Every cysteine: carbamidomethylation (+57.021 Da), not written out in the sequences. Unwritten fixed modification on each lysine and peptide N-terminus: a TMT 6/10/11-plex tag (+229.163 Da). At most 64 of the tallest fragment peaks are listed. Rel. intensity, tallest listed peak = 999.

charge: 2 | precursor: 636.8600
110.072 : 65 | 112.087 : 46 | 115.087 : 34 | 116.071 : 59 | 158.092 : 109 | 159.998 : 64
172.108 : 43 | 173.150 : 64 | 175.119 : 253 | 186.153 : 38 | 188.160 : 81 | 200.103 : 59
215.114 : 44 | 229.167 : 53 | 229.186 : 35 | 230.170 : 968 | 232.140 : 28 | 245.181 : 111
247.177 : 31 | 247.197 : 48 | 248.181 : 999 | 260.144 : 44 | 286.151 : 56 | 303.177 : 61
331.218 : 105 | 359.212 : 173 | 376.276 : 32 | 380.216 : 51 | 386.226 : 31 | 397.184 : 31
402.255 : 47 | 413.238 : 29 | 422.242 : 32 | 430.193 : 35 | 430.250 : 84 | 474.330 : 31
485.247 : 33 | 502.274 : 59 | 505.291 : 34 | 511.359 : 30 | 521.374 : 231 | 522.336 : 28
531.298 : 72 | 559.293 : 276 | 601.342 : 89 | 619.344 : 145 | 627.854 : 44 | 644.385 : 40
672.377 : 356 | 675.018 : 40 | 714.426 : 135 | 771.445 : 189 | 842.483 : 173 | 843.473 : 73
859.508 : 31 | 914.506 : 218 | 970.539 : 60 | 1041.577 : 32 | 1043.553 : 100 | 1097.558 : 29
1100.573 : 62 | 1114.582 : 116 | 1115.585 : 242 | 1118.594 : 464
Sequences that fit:
1. EAEIVAQAGR - 99%
Mods: only the fixed ones; Monoisotopic mass: 1271.7037 Da; Matched intensity: 52%; Bonds covered: 9 of 9; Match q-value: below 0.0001; Protein's organism: Synechococcus elongatus
Explained peaks:
imm(R-NH3)	112.087
y1-NH3	158.092
y1	175.119
y2-NH3	215.114
tag ion	230.170
y2	232.140
y3-NH3	286.151
y3	303.177
a1	331.218
b1	359.212
a2	402.255
AEIV internal	413.238
y8^2	422.242
b2	430.250
y5-NH3	485.247
y5	502.274
a3	531.298
b3	559.293
y6	601.342
p-H2O^2	627.854
a4	644.385
b4	672.377
y7	714.426
b5	771.445
b6	842.483
y8	843.473
y9	914.506
b7	970.539
b8	1041.577

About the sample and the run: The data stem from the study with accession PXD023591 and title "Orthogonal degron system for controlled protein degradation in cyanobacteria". The biological material was derived from Synechococcus elongatus PCC 7942 = FACHB-805. Sample details: strain: PCC 7942; method: TMT labelling, nanoLC-MS/MS Q Exactive HF-X, HCD DDA; mixed conditions: uninduced, 2 h induced, 4 h induced degron system (3 replicates each). Digested with trypsin.